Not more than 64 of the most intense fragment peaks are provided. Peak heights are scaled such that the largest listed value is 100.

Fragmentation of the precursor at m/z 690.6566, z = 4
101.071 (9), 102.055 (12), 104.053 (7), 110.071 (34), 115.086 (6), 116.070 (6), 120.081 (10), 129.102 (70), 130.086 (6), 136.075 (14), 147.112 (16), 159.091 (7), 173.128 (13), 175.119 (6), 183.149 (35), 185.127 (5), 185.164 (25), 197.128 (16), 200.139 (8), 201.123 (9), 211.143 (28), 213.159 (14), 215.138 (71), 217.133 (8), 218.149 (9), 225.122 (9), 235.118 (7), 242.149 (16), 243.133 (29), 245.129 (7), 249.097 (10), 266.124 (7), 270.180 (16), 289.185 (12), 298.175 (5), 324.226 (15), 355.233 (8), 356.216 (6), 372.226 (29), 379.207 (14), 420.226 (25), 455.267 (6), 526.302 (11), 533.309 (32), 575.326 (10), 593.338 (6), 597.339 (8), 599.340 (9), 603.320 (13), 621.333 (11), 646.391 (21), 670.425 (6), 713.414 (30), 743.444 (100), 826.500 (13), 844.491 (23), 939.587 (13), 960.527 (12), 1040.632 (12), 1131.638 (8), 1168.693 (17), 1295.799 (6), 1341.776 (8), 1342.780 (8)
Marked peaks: 743.44 is y7; 215.14 is a2; 129.10 is y1-H2O; 183.15 is int. PL-CO; 110.07 is immonium H; 533.31 is y5; 243.13 is b2; 372.23 is y7(2+); 211.14 is int. PL; 420.23 is y4; 844.49 is y8; 646.39 is y6; 242.15 is int. LQ; 147.11 is y1; 324.23 is int. PLI; 379.21 is int. LQH; 603.32 is b5-H2O; 289.19 is y3; 102.06 is a1; 960.53 is b8-H2O; 621.33 is b5; 526.30 is int. PLIMA; 120.08 is immonium F; 201.12 is y2-NH3; 101.07 is immonium Q; 218.15 is y2; 599.34 is int. PLSSLT; 225.12 is b2-H2O; 597.34 is int. PLIMAA; 1131.64 is y11; 1342.78 is y13 iso1; 1341.78 is y13; 355.23 is int. LLQ; 200.14 is y2-H2O; 217.13 is int. PF-CO; 104.05 is immonium M; 235.12 is int. HP; 266.12 is int. QH; 245.13 is int. PF; 130.09 is y1-NH3; 455.27 is int. PLIM; 356.22 is b3; 593.34 is a5; 670.43 is int. PFLKLA; 185.13 is int. LA; 298.18 is int. PLS
Matches:
#1 ELLQHPFLKLAKPLSSLTPLIMAAK (high, 99%)
Mods: none; Elemental formula: C130H219N31O32S; Monoisotopic mass: 2758.6183 Da; Mass error: -7.6 ppm; Explained intensity: 78%; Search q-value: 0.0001; Protein's organism: Homo sapiens; Measured neutral mass: 2758.597 Da

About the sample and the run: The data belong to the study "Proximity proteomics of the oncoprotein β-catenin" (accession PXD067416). The sample derives from Homo sapiens. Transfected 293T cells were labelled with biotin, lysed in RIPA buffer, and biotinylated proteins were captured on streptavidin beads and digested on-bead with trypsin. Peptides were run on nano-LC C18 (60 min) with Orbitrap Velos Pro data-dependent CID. Digestion of the proteins employed trypsin. Acquisition: HCD on LTQ Orbitrap Velos.